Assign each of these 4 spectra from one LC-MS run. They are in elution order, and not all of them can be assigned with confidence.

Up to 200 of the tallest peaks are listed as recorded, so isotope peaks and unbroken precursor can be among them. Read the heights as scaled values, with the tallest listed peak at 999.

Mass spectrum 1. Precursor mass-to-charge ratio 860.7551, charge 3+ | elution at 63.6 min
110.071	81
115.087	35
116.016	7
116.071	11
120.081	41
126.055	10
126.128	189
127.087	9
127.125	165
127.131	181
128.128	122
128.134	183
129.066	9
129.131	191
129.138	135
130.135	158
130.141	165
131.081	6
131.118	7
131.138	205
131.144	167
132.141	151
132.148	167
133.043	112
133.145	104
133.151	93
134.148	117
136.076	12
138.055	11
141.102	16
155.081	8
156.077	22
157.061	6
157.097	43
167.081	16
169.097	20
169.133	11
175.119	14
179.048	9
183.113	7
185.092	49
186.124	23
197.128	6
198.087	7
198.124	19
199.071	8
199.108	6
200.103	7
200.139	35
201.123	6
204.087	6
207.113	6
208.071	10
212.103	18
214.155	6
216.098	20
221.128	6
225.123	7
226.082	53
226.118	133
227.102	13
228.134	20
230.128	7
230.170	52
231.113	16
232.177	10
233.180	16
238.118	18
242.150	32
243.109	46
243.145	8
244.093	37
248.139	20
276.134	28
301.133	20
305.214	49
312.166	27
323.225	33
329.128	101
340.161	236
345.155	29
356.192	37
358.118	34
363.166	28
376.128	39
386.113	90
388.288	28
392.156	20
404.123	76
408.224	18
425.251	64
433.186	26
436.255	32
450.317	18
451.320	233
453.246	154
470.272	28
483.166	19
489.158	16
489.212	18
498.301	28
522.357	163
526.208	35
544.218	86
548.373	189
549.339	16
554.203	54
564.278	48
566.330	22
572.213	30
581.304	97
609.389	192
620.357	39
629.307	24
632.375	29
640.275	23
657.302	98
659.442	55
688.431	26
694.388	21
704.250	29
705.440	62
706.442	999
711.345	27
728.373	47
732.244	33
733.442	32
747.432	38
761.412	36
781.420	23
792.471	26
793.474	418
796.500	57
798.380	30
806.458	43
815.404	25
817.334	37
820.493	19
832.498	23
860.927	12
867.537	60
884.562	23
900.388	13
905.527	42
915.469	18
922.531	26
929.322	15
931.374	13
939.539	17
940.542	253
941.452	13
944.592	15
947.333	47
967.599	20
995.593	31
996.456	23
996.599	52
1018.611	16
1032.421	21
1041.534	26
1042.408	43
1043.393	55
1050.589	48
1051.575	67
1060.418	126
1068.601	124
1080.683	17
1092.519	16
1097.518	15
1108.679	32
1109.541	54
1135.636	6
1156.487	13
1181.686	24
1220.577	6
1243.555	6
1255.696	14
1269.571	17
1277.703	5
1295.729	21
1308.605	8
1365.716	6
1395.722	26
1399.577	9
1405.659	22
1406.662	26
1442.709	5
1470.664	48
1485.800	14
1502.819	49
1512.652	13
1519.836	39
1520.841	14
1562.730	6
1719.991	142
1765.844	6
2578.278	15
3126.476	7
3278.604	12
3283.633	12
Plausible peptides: {"ENC(cam)PAC(cam)SQLPQNIQFSPSAK(tmtpro)": "secure"}
Explained intensity: 72%
From protein: NEDD8-activating enzyme E1 catalytic subunit (Uba3, Q99MI7)
Residues: 362-381
Observed mass: 2579.243 Da
Order taken from the database: E1-N2, P4-A5, S7-Q8, P10-Q11
Ions assigned:
706.442 → y4
793.474 → y5
940.542 → y6
340.161 → int PQN
451.320 → y1
131.138 → reporter ion
609.389 → y3
129.131 → reporter ion
126.128 → reporter ion
128.134 → reporter ion
127.131 → reporter ion
131.144 → reporter ion
132.148 → reporter ion
127.125 → reporter ion
130.141 → reporter ion
522.357 → y2
130.135 → reporter ion
453.246 → int LPQN
132.141 → reporter ion
129.138 → reporter ion
226.118 → int PQ
1060.418 → b9
1068.601 → y7
128.128 → reporter ion
134.148 → reporter ion
133.043 → C(cam) immonium
133.145 → reporter ion
329.128 → int C(cam)PA
657.302 → int PAC(cam)SQL
581.304 → int PQNIQ
133.151 → reporter ion
386.113 → b3-H2O
544.218 → a5
404.123 → b3
1051.575 → y7-NH3
1043.393 → b9-NH3
554.203 → b5-H2O
226.082 → b2-H2O
1502.819 → y11-H2O
305.214 → whole tag
185.092 → int SP
1050.589 → y7-H2O
728.373 → int PQNIQF
947.333 → b8
243.109 → int QN
157.097 → int SP-CO
1042.408 → b9-H2O
120.081 → F immonium
376.128 → a3
356.192 → int QNI
244.093 → b2
200.139 → int NI-CO
732.244 → b6
242.150 → int QL
572.213 → b5
345.155 → int QFS-H2O
704.250 → a6
276.134 → int QF
363.166 → int QFS
922.531 → y6-H2O
688.431 → y4-H2O
1181.686 → y8
1295.729 → y9
1032.421 → a9
169.097 → int PA
228.134 → int NI
216.098 → a2
248.139 → int QF-CO
483.166 → b4-H2O
198.124 → int PQ-CO
489.212 → int C(cam)SQL
167.081 → int SP-H2O
141.102 → int PA-CO
489.158 → int C(cam)PAC(cam)
929.322 → b8-H2O
1512.652 → b13
1399.577 → b12
214.155 → int QL-CO

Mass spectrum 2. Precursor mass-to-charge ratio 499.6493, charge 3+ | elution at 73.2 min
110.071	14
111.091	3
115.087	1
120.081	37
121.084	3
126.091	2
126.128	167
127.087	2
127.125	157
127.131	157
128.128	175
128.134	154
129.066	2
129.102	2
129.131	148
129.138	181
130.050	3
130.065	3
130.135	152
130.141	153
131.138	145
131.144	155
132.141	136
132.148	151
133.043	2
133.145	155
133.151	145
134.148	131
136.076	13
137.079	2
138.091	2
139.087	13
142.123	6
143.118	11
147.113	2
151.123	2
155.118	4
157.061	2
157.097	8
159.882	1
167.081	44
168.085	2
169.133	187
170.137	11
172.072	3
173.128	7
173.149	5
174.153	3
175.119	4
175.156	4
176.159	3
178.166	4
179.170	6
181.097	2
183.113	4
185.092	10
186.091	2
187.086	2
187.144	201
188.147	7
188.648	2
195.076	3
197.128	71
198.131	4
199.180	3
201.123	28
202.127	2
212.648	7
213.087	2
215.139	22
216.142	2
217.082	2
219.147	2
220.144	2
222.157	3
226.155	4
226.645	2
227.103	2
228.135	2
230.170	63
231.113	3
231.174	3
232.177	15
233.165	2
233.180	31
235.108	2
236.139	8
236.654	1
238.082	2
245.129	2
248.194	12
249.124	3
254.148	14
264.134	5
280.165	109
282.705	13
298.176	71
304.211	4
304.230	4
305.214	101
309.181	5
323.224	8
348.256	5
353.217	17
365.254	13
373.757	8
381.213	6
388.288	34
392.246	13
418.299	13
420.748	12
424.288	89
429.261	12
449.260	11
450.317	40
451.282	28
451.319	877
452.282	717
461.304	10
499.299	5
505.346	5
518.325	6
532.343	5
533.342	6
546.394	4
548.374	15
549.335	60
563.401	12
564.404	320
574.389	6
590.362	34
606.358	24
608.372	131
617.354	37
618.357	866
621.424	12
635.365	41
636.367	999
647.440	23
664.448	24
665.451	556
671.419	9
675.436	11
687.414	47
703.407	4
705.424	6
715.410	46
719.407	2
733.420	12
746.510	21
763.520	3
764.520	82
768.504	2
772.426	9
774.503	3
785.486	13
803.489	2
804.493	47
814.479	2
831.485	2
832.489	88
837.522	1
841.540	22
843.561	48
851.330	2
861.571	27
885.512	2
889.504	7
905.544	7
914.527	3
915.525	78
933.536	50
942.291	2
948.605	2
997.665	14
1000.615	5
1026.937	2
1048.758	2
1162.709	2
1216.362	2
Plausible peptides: {"(tmtpro)-FPSPVTIK(tmtpro)": "secure"}
Explained intensity: 90%
From protein: Voltage-dependent calcium channel subunit alpha-2/delta-1 (Cacna2d1, P54290)
Residues: 27-34
Observed mass: 1495.926 Da
Order taken from the database: none
Ions assigned:
636.367 → b3
451.319 → y1
618.357 → b3-H2O
452.282 → b1
665.451 → y3
564.404 → y2
187.144 → int TI-CO
169.133 → int PV-CO
129.138 → reporter ion
128.128 → reporter ion
126.128 → reporter ion
127.125 → reporter ion
127.131 → reporter ion
131.144 → reporter ion
133.145 → reporter ion
128.134 → reporter ion
130.141 → reporter ion
130.135 → reporter ion
132.148 → reporter ion
129.131 → reporter ion
131.138 → reporter ion
133.151 → reporter ion
132.141 → reporter ion
134.148 → reporter ion
608.372 → a3
280.165 → int PVT-H2O
305.214 → whole tag
424.288 → a1
832.489 → b5
764.520 → y4
915.525 → b6-H2O
197.128 → int PV
298.176 → int PVT
549.335 → b2
933.536 → b6
843.561 → y5-H2O
804.493 → a5
715.410 → b4-H2O
167.081 → int PS-H2O
120.081 → F immonium
201.123 → int VT
861.571 → y5
647.440 → y3-H2O
215.139 → int TI
746.510 → y4-H2O
282.705 → y2 2+
733.420 → b4
170.137 → int PV-CO 13C
185.092 → int PS
157.097 → int PS-CO
373.757 → y4-H2O 2+
173.128 → int VT-CO
905.544 → a6
188.147 → int TI-CO 13C
381.213 → int PSPV
705.424 → a4
198.131 → int PV 13C
183.113 → int VT-H2O
546.394 → y2-H2O
121.084 → F immonium 13C
814.479 → b5-H2O
168.085 → int PS-H2O 13C
202.127 → int VT 13C
948.605 → y6
216.142 → int TI 13C

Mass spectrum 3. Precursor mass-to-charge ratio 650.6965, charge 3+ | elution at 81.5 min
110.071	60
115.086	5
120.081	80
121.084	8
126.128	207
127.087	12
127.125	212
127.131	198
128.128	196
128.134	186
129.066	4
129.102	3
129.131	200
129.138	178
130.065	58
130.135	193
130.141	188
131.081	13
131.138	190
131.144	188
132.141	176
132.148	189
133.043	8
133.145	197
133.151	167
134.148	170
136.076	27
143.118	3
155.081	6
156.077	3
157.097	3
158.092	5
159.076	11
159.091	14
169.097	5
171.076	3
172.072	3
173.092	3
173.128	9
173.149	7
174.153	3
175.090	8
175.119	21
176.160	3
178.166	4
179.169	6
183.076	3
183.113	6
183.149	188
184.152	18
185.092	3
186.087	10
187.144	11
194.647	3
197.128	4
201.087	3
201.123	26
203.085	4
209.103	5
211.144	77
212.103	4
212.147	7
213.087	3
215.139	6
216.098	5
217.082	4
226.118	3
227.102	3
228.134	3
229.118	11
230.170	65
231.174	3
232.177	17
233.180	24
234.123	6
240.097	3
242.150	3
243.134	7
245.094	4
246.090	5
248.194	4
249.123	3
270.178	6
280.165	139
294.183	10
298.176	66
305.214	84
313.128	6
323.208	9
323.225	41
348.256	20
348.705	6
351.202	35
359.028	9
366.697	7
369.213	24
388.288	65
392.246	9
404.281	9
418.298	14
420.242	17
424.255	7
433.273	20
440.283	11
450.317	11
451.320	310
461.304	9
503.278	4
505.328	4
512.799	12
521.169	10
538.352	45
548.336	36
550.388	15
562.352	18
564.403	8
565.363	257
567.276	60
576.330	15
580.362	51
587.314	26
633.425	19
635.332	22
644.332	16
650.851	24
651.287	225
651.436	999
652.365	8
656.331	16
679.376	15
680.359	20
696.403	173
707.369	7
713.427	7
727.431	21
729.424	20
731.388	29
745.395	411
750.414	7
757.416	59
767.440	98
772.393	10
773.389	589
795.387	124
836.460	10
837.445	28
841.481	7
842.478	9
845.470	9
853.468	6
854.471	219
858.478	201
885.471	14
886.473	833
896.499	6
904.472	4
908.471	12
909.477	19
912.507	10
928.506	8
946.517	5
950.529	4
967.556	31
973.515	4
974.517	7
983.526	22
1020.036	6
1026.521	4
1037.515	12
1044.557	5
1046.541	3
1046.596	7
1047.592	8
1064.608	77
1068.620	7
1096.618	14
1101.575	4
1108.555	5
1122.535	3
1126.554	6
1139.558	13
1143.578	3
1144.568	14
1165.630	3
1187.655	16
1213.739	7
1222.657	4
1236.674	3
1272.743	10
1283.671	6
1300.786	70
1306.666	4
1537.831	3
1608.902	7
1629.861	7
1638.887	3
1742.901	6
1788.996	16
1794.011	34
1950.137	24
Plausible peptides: {"(tmtpro)-QN(-nh3)GWLPISAMNK(tmtpro)": "favoured"}
Observed mass: 1949.068 Da
Ions assigned:
886.473 → b5
773.389 → b4
745.395 → a4
451.320 → y1
565.363 → y2
854.471 → y5
127.125 → reporter ion
126.128 → reporter ion
858.478 → a5
129.131 → reporter ion
127.131 → reporter ion
133.145 → reporter ion
128.128 → reporter ion
130.135 → reporter ion
131.138 → reporter ion
132.148 → reporter ion
130.141 → reporter ion
131.144 → reporter ion
183.149 → int LP-CO
128.134 → reporter ion
129.138 → reporter ion
132.141 → reporter ion
696.403 → y3
134.148 → reporter ion
133.151 → reporter ion
280.165 → int PIS-H2O
767.440 → y4
305.214 → whole tag
211.144 → int LP
1064.608 → y7
298.176 → int PIS
548.336 → y2-NH3
967.556 → y6
837.445 → y5-NH3
201.123 → int IS
587.314 → b3
369.213 → int PISA
983.526 → b6
433.273 → b1
184.152 → int LP-CO 13C
679.376 → y3-NH3
159.091 → W immonium
1096.618 → b7
131.081 → int SA-CO
159.076 → int SA
836.460 → y5-H2O
173.128 → int IS-CO
175.090 → int AM-CO
1047.592 → y7-H2O 13C
1046.596 → y7-H2O
750.414 → y4-NH3
212.147 → int LP 13C
1068.620 → a7
183.113 → int IS-H2O
348.705 → y3 2+
246.090 → int MN
950.529 → y6-NH3
203.085 → int AM
1236.674 → b9-H2O
1165.630 → b8-H2O

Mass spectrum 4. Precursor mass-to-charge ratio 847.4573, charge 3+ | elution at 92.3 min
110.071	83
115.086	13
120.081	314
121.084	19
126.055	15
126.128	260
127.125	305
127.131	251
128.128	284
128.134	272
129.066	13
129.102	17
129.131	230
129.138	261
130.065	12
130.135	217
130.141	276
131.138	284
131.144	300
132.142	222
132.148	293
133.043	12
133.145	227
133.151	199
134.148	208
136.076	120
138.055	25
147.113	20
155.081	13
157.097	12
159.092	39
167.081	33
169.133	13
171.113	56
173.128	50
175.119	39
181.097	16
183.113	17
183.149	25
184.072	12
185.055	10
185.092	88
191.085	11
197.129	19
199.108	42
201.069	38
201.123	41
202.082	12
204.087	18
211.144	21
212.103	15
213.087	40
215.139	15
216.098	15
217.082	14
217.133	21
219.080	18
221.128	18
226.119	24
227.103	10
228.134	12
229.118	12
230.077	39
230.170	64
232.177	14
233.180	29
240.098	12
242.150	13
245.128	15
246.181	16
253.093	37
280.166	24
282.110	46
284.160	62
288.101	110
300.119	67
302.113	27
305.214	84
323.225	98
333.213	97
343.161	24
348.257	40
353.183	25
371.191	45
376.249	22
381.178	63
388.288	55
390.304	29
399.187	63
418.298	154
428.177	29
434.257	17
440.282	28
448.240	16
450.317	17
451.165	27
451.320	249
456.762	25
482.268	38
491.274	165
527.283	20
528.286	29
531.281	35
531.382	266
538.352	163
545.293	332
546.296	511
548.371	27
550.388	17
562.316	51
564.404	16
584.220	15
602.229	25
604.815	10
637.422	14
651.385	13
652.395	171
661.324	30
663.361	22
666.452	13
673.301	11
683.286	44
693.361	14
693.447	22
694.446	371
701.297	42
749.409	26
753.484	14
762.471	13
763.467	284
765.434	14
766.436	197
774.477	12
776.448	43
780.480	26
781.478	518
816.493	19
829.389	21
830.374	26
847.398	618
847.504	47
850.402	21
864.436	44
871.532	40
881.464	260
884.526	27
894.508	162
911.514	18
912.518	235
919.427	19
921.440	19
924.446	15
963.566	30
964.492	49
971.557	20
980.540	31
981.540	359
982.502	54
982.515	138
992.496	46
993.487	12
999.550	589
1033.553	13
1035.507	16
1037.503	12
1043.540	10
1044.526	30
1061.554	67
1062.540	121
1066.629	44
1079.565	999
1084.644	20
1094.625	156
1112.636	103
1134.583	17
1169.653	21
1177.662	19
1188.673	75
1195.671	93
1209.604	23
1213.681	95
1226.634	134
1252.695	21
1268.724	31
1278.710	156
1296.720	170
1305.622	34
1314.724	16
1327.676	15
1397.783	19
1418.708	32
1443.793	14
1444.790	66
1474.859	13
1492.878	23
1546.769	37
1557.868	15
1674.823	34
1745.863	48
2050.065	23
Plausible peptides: {"(tmtpro)-LIYSMSLTTFPTN(deam)NNSK(tmtpro)": "secure"}
Explained intensity: 68%
From protein: NADH-ubiquinone oxidoreductase chain 2 (ND2, Q5UAJ8)
Residues: 296-312
Observed mass: 2539.350 Da
Order taken from the database: none
Ions assigned:
1079.565 → y7
999.550 → b6
781.478 → b4
694.446 → b3
981.540 → b6-H2O
120.081 → F immonium
127.125 → reporter ion
131.144 → reporter ion
132.148 → reporter ion
131.138 → reporter ion
128.128 → reporter ion
763.467 → b4-H2O
130.141 → reporter ion
128.134 → reporter ion
531.382 → b2
129.138 → reporter ion
881.464 → y5
126.128 → reporter ion
127.131 → reporter ion
451.320 → y1
912.518 → b5
129.131 → reporter ion
133.145 → reporter ion
132.142 → reporter ion
130.135 → reporter ion
134.148 → reporter ion
133.151 → reporter ion
766.436 → y4
652.395 → y3
1296.720 → b9-H2O
538.352 → y2
894.508 → b5-H2O
1094.625 → b7-H2O
418.298 → b1
982.515 → y6
1226.634 → y8
1062.540 → y7-NH3
136.076 → Y immonium
1112.636 → b7
1213.681 → b8
1195.671 → b8-H2O
305.214 → whole tag
1061.554 → y7-H2O
171.113 → int PT-CO
173.128 → int SL-CO
864.436 → y5-NH3
199.108 → int PT
201.123 → int SL
230.077 → int N(deam)N
201.069 → int SM-H2O
531.281 → y7-H2O 2+
428.177 → int PTN(deam)N
390.304 → a1
884.526 → a5
749.409 → y4-NH3
1209.604 → y8-NH3
217.133 → int FP-CO
971.557 → a6
1084.644 → a7
121.084 → F immonium 13C
197.129 → int LT-H2O
219.080 → int SM
183.113 → int SL-H2O
181.097 → int PT-H2O
1314.724 → b9
1327.676 → y9
245.128 → int FP
215.139 → int LT
753.484 → a4
217.082 → int TN(deam)
1443.793 → b10-H2O
666.452 → a3
202.082 → int NS
184.072 → int NS-H2O
191.085 → int SM-CO
604.815 → y8-H2O 2+

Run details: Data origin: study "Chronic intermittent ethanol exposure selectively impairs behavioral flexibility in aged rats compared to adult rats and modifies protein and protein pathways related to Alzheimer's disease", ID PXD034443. Sample species: Rattus norvegicus. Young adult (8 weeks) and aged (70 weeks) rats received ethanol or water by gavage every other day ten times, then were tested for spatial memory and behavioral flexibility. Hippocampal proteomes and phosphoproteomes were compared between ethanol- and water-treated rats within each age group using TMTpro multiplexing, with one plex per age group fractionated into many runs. Sample conditions: material: hippocampus; time: young adult (8 weeks old at start); tmt mix: ethanol gavage and water gavage rats; fraction: 20. The digestion used trypsin. Analysis was carried out on Q Exactive HF.